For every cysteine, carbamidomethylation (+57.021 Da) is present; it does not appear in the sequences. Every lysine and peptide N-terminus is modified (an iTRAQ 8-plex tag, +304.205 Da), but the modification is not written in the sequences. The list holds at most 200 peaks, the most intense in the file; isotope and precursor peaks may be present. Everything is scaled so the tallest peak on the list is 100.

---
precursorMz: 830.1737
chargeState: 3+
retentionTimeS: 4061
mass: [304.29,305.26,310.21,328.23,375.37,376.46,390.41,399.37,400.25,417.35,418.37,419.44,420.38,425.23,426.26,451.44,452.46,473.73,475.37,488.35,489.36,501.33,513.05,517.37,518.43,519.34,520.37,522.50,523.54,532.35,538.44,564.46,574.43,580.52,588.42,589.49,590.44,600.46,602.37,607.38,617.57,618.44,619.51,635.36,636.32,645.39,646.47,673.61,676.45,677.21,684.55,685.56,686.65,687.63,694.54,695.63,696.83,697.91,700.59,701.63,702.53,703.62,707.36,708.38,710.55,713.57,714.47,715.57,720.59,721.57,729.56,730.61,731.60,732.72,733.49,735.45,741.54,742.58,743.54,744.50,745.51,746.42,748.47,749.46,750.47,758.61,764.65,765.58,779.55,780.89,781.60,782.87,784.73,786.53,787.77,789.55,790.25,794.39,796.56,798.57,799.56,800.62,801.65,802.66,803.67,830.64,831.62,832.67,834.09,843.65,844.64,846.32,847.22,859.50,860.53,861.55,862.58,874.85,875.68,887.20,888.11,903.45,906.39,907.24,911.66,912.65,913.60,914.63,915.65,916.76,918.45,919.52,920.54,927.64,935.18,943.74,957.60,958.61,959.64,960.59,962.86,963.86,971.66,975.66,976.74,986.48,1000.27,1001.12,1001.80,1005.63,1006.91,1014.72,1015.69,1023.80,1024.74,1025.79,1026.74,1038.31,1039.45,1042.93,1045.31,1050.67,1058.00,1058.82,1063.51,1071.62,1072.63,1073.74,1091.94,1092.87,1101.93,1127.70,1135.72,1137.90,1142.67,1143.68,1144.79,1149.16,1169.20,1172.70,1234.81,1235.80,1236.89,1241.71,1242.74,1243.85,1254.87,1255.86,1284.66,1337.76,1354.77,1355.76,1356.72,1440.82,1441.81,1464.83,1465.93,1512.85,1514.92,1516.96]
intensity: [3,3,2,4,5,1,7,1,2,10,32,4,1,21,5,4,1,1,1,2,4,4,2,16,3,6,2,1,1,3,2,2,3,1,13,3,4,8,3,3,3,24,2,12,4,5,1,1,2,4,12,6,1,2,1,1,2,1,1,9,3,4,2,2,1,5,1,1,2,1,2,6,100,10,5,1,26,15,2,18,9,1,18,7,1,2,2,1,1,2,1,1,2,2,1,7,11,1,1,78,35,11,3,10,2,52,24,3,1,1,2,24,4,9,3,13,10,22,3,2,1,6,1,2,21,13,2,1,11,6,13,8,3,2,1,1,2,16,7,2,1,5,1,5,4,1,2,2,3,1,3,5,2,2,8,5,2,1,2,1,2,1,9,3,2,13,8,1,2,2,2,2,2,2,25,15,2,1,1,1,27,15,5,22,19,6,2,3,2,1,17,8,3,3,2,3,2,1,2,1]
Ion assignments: 375.37 y3 +SLR, 684.55 y6 +PVI, 741.54 y7 +G, 798.57 y8 +G, 911.66 y9 +L, 1234.81 y12 +PII, 418.37 b1 +L, 519.34 b2 +T, 618.44 b3 +V, 731.60 b4 +L, 1254.87 b9, 789.55 b12²⁺ +PII, 846.32 b13²⁺ +L, 874.85 b14²⁺ +G, 1058.00 b18²⁺, 600.46 b3-H2O, 713.57 b4-H2O, 390.41 a1, 590.44 a3, 802.66 a5, 1024.74 y10 or b7, 376.46 y3 13C, 419.44 b1 13C, 520.37 b2 13C, 619.51 b3 13C, 685.56 y6 13C, 714.47 b4-H2O 13C, 732.72 b4 13C, 742.58 y7 13C, 799.56 y8 13C, 912.65 y9 13C, 1235.80 y12 13C
What it could be: {"LTVLVPPDDPIILGGPVISLR": 0.99}
Chemical formula: C109[13C]7H198N27[15N]O31
Calculated mass: 2487.4983 Da
Precursor mass error: +0.4 ppm
Matched intensity: 41%
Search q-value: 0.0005
Observed mass: 2487.499 Da
Residues the ladder does not order: V5-D9, P10-I12, P16-I18, S19-R21

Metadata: The sample was sourced from Rattus rattus. Experimental condition: material: INS-1E insulinoma cells; strain: INS-1E. Digested with trypsin. MS2 spectra: CID, acquired on LTQ Orbitrap Velos. Fragment masses are of low resolution, good to about 0.5 m/z.